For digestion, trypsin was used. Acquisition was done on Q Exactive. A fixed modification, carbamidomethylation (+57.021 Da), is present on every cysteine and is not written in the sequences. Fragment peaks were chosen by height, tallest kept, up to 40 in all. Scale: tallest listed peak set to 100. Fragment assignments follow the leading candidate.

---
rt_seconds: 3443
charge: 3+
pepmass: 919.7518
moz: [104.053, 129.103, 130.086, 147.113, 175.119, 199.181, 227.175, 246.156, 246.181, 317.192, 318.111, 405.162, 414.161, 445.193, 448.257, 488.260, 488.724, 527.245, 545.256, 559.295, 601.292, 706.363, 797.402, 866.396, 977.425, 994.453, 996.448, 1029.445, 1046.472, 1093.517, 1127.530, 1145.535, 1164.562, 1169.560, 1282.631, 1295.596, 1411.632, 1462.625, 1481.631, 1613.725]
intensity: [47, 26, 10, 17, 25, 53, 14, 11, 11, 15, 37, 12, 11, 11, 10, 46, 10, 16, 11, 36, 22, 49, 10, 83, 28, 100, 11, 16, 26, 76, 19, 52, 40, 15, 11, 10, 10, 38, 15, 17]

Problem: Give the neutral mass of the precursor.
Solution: Neutral mass = 3 × (m/z − 1.00728) = 2756.234 Da.

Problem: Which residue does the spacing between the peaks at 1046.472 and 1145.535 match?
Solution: They sit 99.063 apart, and that matches valine (V) (residue mass 99.068).

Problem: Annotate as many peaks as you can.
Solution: immonium M = 104.053 | y1 = 175.119 | y2 = 246.156 | y3 = 317.192 | int. MAD = 318.111 | b4-18 = 414.161 | y5 = 488.260 | b5-18 = 527.245 | b5 = 545.256 | y6 = 559.295 | y7 = 706.363 | y8 = 866.396 | y9-17 = 977.425 | y9 = 994.453 | b10-17 = 1029.445 | b10 = 1046.472 | y10 = 1093.517 | b11-18 = 1127.530 | b11 = 1145.535 | y11 = 1164.562 | y12 = 1295.596

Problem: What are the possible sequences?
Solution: ETSNIKDGSNVMADMAVQCFAGNAAR (0.99)